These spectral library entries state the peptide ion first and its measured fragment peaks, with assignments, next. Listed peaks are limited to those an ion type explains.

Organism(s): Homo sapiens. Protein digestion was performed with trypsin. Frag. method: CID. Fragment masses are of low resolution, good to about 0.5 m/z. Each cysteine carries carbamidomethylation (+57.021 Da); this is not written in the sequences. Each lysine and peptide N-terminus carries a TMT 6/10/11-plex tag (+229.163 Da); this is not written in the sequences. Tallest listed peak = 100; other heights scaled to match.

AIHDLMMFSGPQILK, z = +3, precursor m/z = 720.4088
• 276.2  8 b_3 2+
• 365.9  27 y_4 2+
• 376.2  57 y_1
• 377.1  14 y_1 isotope
• 390.4  15 b_5 2+
• 414.4  34 y_5 2+ or b_2
• 455.7  24 b_6 2+
• 489.3  82 y_2
• 490.3  26 y_2 isotope
• 521.5  34 b_7 2+
• 560.0  8 y_8 2+
• 595.2  36 b_8 2+
• 602.4  31 y_3
• 603.4  10 y_3 isotope
• 638.7  35 b_9 2+
• 667.2  30 b_10 2+
• 713.3  7 y_4-NH3
• 730.4  46 y_4
• 731.4  23 y_4 isotope
• 779.8  52 b_12 2+
• 827.4  31 y_5
• 836.3  100 b_13 2+
• 884.4  27 y_6
• 910.4  7 b_6
• 971.4  18 y_7
P(correct): 99%

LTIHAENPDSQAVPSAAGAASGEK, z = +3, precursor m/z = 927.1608
• 376.2  9 y_1
• 562.3  6 y_3
• 588.1  14 y_11 2+
• 649.3  8 y_4
• 650.3  3 y_4 isotope
• 718.3  5 b_11 2+
• 720.4  7 y_5
• 721.4  3 y_5 isotope
• 754.2  70 b_12 2+
• 791.4  4 y_6
• 803.7  100 b_13 2+
• 829.3  9 y_16-H2O 2+ or y_16-NH3 2+
• 848.4  9 y_7
• 849.5  5 y_7 isotope
• 895.6  46 b_15 2+
• 966.6  4 b_17 2+
• 1008.5  4 b_7
• 1009.5  3 b_7 isotope
• 1066.3  4 b_20 2+
• 1174.6  48 y_11
• 1273.6  3 y_12
• 1605.9  6 b_13
P(correct): 99%

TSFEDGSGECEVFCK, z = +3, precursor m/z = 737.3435
• 342.4  14 y_3 2+
• 376.3  43 y_1
• 377.3  6 y_1 isotope
• 536.2  87 y_2
• 537.2  32 y_2 isotope
• 561.4  7 b_9-H2O 2+
• 570.1  6 b_9 2+
• 629.2  6 y_8 2+
• 683.3  100 y_3
• 694.3  14 b_4
• 695.3  8 b_4 isotope
• 715.1  34 b_11 2+
• 764.8  83 b_12 2+
• 782.4  12 y_4
• 809.3  9 b_5
• 838.3  54 b_13 2+
• 866.3  5 b_6
• 909.0  5 b_14-H2O 2+
• 911.4  5 y_5
• 918.2  13 b_14 2+
• 953.3  11 b_7
• 954.2  8 b_7 isotope
• 1139.4  11 b_9
P(correct): 99%

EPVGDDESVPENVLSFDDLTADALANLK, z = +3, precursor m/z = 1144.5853
• 376.2  38 y_1
• 489.3  26 y_2
• 603.4  53 y_3
• 604.5  15 y_3 isotope
• 657.3  9 y_4-NH3
• 674.3  55 y_4
• 675.2  20 y_4 isotope
• 727.1  8 b_5
• 787.4  41 y_5
• 788.4  10 y_5 isotope
• 842.3  11 b_6
• 858.4  19 y_6
• 918.6  8 y_15 2+
• 956.5  8 y_7-NH3
• 971.4  10 b_7
• 973.4  23 y_7
• 1044.7  23 y_8
• 1045.8  13 y_8 isotope
• 1058.4  8 b_8
• 1157.4  100 b_9
• 1158.2  56 b_9 isotope
• 1185.6  11 b_20-H2O 2+
• 1373.9  10 y_11
• 1488.8  20 y_12 or y_26 2+
• 1596.8  15 b_13
• 1597.9  11 b_13 isotope
• 1709.9  11 b_14
P(correct): 99%